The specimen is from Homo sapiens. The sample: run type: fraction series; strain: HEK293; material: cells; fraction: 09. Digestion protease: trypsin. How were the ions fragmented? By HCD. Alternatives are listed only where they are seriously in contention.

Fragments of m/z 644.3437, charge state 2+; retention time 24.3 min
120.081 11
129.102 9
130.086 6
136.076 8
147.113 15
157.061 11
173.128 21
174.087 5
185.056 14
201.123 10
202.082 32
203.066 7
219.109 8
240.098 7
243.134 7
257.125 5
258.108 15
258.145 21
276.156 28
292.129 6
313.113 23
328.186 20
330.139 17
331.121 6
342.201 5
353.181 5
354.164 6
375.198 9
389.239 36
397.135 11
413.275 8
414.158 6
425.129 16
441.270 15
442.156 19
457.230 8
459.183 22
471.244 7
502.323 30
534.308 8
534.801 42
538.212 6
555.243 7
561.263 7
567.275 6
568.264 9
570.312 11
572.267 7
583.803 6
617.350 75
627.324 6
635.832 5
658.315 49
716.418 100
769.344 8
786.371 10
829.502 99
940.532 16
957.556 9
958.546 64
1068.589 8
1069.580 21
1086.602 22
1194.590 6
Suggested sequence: SNQQ(deam)LVDIIEK
Match probability: 95%
Modified residues: deamidation on Q4; Chemical formula: C55H94N14O21; Calculated monoisotopic mass: 1286.6718 Da; Precursor mass error: +0.8 ppm; Matched intensity: 73%; Bond coverage: 9 of 10; Protein: Proteasome activator complex subunit 3 (PSME3, P61289); Observed mass: 1286.673 Da
Explained peaks: y1-H2O = 129.102 | y1-NH3 = 130.086 | y1 = 147.113 | a2 = 174.087 | b2-NH3 = 185.056 | b2 = 202.082 | int(Q(deam)L) = 243.134 | int(QQ(deam)) = 258.108 | y2-H2O = 258.145 | y2 = 276.156 | b3-NH3 = 313.113 | int(LVD) = 328.186 | b3 = 330.139 | int(Q(deam)LV) = 342.201 | y3 = 389.239 | int(LVDI) = 441.270 | b4-NH3 = 442.156 | int(Q(deam)LVD) = 457.230 | b4 = 459.183 | int(DIIE) = 471.244 | y4 = 502.323 | y9-H2O^2 = 534.801 | b5-NH3 = 555.243 | b5 = 572.267 | y5 = 617.350 | precursor-NH3^2 = 635.832 | y6 = 716.418 | y7 = 829.502 | y8-H2O = 940.532 | y8 = 958.546 | y9-H2O = 1068.589 | y9-NH3 = 1069.580 | y9 = 1086.602
Probable co-eluting peptide: SLGYAYVNFQQPADAER, charge 3, m/z 643.64; its peaks: b2 = 201.123 | y3 = 375.198 | y5 = 561.263 | y6 = 658.315 | y7 = 786.371